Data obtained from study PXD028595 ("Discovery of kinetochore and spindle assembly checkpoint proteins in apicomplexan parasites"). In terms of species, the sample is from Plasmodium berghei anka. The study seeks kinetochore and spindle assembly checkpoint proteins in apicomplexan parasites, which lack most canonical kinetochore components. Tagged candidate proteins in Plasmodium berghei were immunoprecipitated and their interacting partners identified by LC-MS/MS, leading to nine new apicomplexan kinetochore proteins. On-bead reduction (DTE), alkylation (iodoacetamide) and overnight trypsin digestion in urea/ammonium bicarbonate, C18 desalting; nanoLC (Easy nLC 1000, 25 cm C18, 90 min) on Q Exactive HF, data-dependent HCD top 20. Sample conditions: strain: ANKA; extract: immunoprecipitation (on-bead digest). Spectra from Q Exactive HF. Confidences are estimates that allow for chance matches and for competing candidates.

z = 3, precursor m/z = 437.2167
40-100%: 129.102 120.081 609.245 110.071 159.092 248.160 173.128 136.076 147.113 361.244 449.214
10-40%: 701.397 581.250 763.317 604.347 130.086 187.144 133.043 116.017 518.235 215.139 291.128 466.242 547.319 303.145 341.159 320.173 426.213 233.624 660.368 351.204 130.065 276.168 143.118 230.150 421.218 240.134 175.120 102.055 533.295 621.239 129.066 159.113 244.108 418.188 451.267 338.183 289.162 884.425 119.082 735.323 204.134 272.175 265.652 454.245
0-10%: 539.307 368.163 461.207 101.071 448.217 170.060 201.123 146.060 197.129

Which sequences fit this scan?
  YREC[Carbamidomethyl]PGWLTK	99%

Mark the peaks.
102.055 -> immonium E; 129.102 -> y1-H2O; 130.086 -> y1-NH3; 133.043 -> immonium C(cam); 136.076 -> immonium Y; 147.113 -> y1; 159.092 -> immonium W; 230.150 -> y2-H2O; 248.160 -> y2; 265.652 -> y4-NH3++; 303.145 -> b2-NH3; 320.173 -> b2; 341.159 -> internal PGW; 351.204 -> y6++; 361.244 -> y3; 421.218 -> a3; 449.214 -> b3; 454.245 -> internal PGWL; 547.319 -> y4; 581.250 -> a4; 604.347 -> y5; 609.245 -> b4; 701.397 -> y6; 735.323 -> a6; 763.317 -> b6

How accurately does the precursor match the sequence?
Theoretical m/z = 437.2168, thus error = -0.2 ppm.

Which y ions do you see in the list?
y1, y2, y3, y4, y5 and y6.

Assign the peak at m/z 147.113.
The signal at m/z 147.113 is annotated y1: the last residue (K), charge 1+.

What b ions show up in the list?
b2, b3, b4 and b6.